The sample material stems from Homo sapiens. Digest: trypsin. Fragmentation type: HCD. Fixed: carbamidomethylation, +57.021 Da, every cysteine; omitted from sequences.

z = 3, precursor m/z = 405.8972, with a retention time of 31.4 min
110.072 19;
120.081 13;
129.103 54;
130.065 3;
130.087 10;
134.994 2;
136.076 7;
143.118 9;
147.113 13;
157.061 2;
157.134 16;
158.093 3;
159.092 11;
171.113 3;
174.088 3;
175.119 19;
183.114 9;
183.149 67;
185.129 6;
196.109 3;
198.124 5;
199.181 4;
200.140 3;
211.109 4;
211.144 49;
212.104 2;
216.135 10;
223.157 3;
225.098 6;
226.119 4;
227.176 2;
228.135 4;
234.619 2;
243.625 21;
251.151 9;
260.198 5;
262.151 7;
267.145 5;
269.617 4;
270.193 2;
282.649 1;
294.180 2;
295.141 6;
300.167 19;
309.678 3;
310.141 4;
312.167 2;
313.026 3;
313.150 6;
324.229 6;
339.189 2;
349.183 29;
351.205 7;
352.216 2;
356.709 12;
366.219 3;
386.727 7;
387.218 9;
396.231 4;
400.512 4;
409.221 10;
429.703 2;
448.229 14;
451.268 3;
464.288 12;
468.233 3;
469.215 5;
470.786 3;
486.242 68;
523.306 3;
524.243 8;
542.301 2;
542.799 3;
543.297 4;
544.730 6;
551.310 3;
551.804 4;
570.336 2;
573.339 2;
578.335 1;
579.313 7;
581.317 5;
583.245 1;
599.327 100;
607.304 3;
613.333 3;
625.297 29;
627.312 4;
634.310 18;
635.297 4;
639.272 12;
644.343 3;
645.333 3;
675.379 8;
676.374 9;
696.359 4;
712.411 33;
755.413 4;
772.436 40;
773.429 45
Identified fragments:
- F immonium, 120.081
- y1-H2O, 129.103
- y1-NH3, 130.087
- y1, 147.113
- a2, 200.140
- b2-NH3, 211.109
- b2, 228.135
- b5-NH3 2+, 262.151
- y2, 294.180
- y3, 351.205
- y7 2+, 387.218
- y8 2+, 451.268
- y4, 464.288
- y10-H2O 2+, 542.799
- y10-NH3 2+, 543.297
- y10 2+, 551.804
- y5, 579.313
- y6, 676.374
- y7, 773.429
Leading candidate: LNSKPPN[Deamidated]IGFK
Probability: 90%
Other contenders: none found
Chemical formula: C56H90N14O16 | Calculated monoisotopic mass: 1214.6659 Da | Bonds covered: 10 of 10 | Species: Homo sapiens | Neutral mass: 1214.670 Da | Residues whose order the peaks leave open: none